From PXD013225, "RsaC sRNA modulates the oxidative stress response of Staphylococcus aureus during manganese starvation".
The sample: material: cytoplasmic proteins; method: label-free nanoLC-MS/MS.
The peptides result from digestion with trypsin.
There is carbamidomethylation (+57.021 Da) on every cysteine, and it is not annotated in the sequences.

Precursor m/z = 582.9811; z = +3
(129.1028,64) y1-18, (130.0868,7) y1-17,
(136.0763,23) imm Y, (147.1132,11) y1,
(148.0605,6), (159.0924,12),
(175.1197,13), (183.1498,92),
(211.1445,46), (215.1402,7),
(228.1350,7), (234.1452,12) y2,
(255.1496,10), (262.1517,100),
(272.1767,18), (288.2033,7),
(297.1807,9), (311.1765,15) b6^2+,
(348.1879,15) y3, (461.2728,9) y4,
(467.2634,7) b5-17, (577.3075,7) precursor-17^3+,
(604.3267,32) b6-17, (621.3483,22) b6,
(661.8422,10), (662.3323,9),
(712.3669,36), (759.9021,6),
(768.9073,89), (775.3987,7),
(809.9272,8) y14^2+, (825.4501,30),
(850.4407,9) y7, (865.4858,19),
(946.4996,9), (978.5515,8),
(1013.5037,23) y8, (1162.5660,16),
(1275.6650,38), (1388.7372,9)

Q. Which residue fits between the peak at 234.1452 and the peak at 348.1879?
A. It works out to 114.0427, which fits asparagine (N) (residue mass 114.0429).

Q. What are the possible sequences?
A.
1) KALGNHIYNQFINSK, 99%

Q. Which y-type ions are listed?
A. y1, y2, y3, y4, y7, y8 and y14.

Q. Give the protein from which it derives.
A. Glutamine synthetase (glnA, P0A040), residues 409 to 423; it is shared, with other genes numbering 3.

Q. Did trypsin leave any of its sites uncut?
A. 1 altogether: after K1.

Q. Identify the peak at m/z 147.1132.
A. The ion observed at m/z 147.1132 is y1. It represents the last residue (K), charge 1+.